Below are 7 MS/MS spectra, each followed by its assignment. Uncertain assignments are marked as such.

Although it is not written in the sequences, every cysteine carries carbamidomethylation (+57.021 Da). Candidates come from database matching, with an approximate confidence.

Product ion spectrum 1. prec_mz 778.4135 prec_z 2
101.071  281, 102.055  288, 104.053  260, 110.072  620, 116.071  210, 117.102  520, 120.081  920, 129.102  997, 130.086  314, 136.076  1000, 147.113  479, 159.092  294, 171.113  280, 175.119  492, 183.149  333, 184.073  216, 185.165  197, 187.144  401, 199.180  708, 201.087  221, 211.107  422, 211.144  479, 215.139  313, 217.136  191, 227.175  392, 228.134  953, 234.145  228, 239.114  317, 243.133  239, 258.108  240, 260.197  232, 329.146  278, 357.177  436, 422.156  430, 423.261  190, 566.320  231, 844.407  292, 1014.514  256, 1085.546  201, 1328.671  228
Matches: none found

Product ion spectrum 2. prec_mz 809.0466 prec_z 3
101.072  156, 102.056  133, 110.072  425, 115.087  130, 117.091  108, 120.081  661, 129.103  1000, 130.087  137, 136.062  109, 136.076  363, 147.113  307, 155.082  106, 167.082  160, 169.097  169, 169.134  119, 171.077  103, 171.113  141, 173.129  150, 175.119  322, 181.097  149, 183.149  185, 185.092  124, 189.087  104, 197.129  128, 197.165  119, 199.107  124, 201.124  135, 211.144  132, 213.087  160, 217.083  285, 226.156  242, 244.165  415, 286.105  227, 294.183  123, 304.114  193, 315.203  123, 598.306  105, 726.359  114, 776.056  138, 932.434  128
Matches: not identified

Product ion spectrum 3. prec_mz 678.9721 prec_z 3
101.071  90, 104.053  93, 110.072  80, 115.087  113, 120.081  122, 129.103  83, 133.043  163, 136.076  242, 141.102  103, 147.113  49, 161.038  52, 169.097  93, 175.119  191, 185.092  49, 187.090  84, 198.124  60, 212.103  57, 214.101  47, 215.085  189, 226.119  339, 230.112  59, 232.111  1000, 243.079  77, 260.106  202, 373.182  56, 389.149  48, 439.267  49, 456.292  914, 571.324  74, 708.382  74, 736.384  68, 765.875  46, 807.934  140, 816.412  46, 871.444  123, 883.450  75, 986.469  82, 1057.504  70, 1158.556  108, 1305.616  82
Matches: none found

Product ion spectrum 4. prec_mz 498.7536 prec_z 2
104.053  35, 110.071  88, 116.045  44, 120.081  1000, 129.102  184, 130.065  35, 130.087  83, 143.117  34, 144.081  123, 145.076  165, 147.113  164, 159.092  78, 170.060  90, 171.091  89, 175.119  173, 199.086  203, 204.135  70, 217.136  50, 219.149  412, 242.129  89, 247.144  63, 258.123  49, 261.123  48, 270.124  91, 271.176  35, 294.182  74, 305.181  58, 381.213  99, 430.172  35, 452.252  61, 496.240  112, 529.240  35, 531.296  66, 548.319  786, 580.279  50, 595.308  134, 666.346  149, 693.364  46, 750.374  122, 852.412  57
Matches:
  KVSDDFTGK (0.70)
  VSGEKDSFK (0.15)
Different peptides fit this precursor.
Fragment ions for the first candidate:
120.081 → imm. F
129.102 → y1-H2O
130.087 → y1-NH3
147.113 → y1
204.135 → y2
305.181 → y3
452.252 → y4

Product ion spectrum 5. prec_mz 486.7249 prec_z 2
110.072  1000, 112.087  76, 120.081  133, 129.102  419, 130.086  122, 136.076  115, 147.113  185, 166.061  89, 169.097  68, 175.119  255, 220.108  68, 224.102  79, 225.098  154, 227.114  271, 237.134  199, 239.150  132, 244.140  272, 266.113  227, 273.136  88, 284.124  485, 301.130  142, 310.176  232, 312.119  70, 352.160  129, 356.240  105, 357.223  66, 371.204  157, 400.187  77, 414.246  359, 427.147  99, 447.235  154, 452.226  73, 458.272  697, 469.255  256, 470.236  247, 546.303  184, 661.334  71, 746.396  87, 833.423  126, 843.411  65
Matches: none found

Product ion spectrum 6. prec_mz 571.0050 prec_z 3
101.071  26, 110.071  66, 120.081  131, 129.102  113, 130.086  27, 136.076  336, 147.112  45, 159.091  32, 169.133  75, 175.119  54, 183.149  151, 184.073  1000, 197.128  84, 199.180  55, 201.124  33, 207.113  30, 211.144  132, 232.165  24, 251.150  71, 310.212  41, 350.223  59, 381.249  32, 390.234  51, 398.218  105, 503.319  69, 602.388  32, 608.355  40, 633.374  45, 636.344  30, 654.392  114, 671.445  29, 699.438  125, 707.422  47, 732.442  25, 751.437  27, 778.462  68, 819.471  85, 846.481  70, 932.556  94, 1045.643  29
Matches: no reliable match

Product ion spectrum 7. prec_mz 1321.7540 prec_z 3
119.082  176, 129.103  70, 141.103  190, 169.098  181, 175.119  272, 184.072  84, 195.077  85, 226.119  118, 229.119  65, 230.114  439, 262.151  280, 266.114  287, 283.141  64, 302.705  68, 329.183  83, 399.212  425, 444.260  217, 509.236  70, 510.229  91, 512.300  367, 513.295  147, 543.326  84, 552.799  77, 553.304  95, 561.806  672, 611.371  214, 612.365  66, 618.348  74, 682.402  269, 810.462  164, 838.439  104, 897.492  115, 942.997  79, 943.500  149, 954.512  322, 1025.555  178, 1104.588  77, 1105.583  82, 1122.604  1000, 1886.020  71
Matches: none found

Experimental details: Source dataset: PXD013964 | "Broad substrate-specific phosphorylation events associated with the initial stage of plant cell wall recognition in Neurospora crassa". This one is from Neurospora crassa. The digestion used trypsin. Spectra from Q Exactive.